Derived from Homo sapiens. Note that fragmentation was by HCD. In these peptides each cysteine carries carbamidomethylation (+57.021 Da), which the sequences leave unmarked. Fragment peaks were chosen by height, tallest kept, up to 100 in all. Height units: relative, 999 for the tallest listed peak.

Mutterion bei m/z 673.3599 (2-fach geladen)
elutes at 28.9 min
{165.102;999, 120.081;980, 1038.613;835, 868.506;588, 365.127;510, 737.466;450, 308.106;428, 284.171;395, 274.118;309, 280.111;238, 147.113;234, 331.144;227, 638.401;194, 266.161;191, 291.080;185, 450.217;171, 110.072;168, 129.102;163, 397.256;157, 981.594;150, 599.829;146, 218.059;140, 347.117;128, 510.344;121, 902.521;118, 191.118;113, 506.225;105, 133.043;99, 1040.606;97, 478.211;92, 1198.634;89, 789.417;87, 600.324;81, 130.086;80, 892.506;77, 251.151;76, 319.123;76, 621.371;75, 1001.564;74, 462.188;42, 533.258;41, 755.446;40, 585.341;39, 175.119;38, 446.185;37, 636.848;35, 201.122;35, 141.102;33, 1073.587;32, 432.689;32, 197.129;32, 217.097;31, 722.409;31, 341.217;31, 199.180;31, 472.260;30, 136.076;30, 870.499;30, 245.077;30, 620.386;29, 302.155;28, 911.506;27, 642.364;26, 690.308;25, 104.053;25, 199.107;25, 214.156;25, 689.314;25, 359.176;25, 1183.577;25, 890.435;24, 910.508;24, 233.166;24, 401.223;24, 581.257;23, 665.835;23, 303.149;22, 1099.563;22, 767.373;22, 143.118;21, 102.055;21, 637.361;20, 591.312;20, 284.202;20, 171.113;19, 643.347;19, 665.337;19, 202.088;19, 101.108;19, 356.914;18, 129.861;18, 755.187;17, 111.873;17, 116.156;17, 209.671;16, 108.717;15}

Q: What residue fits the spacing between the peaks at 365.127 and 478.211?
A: Observed 113.084, residue mass 113.084, matched to leucine or isoleucine (L/I).

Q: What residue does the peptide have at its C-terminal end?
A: K (lysine).

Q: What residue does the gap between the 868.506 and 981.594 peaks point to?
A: For a gap of 113.088, the match is leucine or isoleucine (L/I), with residue mass 113.084.

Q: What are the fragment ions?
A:
147.113 → y1
284.171 → y2
397.256 → y3
510.344 → y4
638.401 → y5
737.466 → y6
868.506 → y7
981.594 → y8
1038.613 → y9
1198.634 → y10
599.829 → y10 2+
308.106 → b2
365.127 → b3
478.211 → b4
129.102 → y1-H2O
130.086 → y1-NH3
266.161 → y2-H2O
621.371 → y5-NH3
347.117 → b3-H2O
690.308 → b6-H2O
280.111 → a2
450.217 → a4
143.118 → GL-CO internal
171.113 → GL internal
218.059 → CG internal
251.151 → LH internal
302.155 → GLM internal
331.144 → CGL internal
341.217 → VQL internal
359.176 → MVQ internal
401.223 → GLMV internal
472.260 → LMVQ internal
101.108 → imm K
104.053 → imm M
110.072 → imm H
120.081 → imm F
133.043 → imm C(cam)

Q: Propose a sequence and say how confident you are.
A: FCGLMVQLLHK 99%

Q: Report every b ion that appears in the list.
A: b2, b3 and b4.